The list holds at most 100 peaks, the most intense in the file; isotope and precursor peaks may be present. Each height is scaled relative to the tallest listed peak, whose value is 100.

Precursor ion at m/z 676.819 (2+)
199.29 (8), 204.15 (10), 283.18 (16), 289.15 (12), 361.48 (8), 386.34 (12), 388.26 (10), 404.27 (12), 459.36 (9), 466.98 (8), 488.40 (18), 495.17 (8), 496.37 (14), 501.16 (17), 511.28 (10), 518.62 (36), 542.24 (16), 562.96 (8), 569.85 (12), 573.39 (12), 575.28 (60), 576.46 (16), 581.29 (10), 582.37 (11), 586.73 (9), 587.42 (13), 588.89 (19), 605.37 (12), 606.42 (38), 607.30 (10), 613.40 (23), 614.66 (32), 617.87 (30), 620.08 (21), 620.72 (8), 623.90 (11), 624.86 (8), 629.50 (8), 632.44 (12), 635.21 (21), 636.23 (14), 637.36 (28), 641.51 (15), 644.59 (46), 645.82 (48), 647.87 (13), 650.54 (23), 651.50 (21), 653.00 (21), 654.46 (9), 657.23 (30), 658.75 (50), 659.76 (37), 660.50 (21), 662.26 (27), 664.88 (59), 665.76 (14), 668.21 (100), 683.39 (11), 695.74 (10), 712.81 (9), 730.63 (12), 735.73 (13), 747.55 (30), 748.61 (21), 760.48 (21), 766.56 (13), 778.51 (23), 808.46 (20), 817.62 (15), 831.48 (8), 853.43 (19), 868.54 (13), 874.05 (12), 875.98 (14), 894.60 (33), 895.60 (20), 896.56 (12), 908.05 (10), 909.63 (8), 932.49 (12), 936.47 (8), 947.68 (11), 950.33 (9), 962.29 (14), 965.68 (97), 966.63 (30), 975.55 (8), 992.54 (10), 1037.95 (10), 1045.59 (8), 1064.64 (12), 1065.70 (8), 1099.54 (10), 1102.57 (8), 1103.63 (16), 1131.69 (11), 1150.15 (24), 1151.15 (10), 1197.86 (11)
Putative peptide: GGC(pam)VAM(ox)ATGNSLGK
ID confidence: 90%
Mods: propionamide on C3 and oxidation on M6
Molecular formula: C53H93N17O20S2
Explained intensity: 34%
Bonds covered: 9 of 13
Observed mass: 1351.623 Da
Labelled peaks: 668.21 precursor-H2O++ | 965.68 y10 | 575.28 y6 | 606.42 b6 | 518.62 y5 | 894.60 y9 | 747.55 y8 | 966.63 y10 13C | 778.51 b8 | 620.08 y12++ | 760.48 b8-H2O | 895.60 y9 13C | 576.46 y6 13C | 1064.64 y11 | 404.27 y4 | 932.49 b10-NH3 | 289.15 b3 | 1131.69 b12-H2O | 204.15 y2 | 607.30 b6 13C | 388.26 b4 | 459.36 b5 | 1065.70 y11 13C

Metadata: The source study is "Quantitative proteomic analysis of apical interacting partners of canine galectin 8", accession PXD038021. Biological source: Canis lupus familiaris. Recorded for this sample: treatment: GST-galectin 8 pull-down; extract: apical biotinylation and two-step affinity purification. The protease here was trypsin. Tandem mass spectra were obtained on LTQ Orbitrap Elite by means of CID fragmentation. Fragments were measured at unit resolution, so match them within 0.5 m/z.